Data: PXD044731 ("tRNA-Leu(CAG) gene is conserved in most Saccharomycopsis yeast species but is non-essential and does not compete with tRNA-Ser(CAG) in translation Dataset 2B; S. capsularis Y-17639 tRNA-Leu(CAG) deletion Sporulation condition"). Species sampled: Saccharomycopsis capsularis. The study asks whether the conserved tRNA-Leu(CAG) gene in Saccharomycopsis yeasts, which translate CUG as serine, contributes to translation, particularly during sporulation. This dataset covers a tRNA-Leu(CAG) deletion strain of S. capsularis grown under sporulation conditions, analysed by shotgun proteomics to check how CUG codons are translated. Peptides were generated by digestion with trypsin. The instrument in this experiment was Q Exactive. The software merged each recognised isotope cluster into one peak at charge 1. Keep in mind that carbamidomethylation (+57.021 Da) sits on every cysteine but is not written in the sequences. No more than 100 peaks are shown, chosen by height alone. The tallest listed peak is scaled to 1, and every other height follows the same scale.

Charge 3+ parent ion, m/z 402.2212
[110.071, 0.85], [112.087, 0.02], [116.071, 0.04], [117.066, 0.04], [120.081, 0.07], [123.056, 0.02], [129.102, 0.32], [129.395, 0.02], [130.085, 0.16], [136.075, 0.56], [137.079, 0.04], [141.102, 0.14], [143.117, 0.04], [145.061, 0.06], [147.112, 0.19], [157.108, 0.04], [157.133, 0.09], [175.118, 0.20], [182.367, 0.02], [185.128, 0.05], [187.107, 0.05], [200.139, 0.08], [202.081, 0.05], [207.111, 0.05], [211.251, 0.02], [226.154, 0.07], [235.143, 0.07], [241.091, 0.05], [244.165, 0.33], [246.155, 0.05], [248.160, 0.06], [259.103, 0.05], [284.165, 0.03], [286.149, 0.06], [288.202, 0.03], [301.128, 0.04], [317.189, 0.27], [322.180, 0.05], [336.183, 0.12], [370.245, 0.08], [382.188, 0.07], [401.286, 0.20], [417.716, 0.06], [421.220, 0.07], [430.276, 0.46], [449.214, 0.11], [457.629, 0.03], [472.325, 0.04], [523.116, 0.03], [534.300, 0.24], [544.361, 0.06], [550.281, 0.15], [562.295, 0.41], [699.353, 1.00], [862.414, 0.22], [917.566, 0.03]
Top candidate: REYLHYVPK [almost certain]
PTMs: none
Formula: C57H85N15O14
Calculated monoisotopic mass: 1203.6400 Da
Matched intensity: 61%
Protein match: RP41 (DASC09_014330, A0AAV5QIY5)
Measured neutral mass: 1203.642 Da
Matched peaks: {"110.071": "imm. H", "112.087": "imm. R-17", "129.102": "y1-18", "130.085": "y1-17", "136.075": "imm. Y", "137.079": "imm. Y+i", "147.112": "y1", "226.154": "y2-18", "244.165": "y2", "286.149": "b2", "301.128": "int. HY", "322.180": "y5^2", "421.220": "a3", "449.214": "b3", "534.300": "a4", "562.295": "b4", "699.353": "b5", "862.414": "b6"}